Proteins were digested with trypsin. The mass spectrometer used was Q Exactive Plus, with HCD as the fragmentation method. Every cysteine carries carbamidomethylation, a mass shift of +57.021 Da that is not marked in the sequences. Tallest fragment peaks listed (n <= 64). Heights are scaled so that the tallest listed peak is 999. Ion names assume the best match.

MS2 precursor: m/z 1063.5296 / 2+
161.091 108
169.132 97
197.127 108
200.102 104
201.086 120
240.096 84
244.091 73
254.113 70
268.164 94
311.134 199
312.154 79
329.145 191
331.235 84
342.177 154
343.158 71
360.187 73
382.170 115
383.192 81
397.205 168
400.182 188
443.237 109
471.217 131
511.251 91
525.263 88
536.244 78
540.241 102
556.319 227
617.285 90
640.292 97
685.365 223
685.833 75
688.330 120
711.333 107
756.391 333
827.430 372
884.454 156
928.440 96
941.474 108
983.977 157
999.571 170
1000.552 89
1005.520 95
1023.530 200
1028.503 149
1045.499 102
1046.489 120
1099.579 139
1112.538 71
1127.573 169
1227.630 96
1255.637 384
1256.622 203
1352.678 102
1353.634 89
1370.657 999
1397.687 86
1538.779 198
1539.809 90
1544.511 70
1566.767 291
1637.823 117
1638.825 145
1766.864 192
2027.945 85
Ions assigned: [(161.091, "y2"), (360.187, "y4"), (443.237, "b5"), (556.319, "b6"), (685.365, "b7"), (756.391, "b8"), (827.430, "b9"), (884.454, "b10"), (941.474, "b11"), (1028.503, "b12"), (1127.573, "b13"), (1255.637, "b14"), (1370.657, "b15"), (685.833, "b15^2"), (1566.767, "b17"), (1637.823, "b18"), (1766.864, "b19"), (342.177, "y4-H2O"), (343.158, "y4-NH3"), (471.217, "y5-H2O"), (1353.634, "b15-NH3"), (1099.579, "a13"), (1227.630, "a14"), (1538.779, "a17"), (169.132, "int(PV-CO)"), (197.127, "int(PV)"), (200.102, "int(QA)"), (201.086, "int(EA)"), (244.091, "int(QD)"), (268.164, "int(PVA)"), (311.134, "int(AEQ-H2O)"), (312.154, "int(DPV)"), (329.145, "int(AEQ)"), (383.192, "int(DPVA)"), (397.205, "int(PVAE)"), (400.182, "int(AEQA)"), (525.263, "int(PVAEQ)"), (1638.825, "b18 M+1")]
Leading candidate: GARSAIEAAGGSVQDPVAEQAAA
ID confidence: 99%
Modifications: none | Chemical formula: C87H144N28O34 | Calculated mass: 2125.0400 Da | Error: +2.2 ppm | Matched intensity: 71% | Backbone bonds with an ion: 15 of 22 | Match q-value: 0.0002 | Precursor neutral mass: 2125.045 Da | Order not fixed by the main ion series: G1-A5, P16-V17, Q20-A21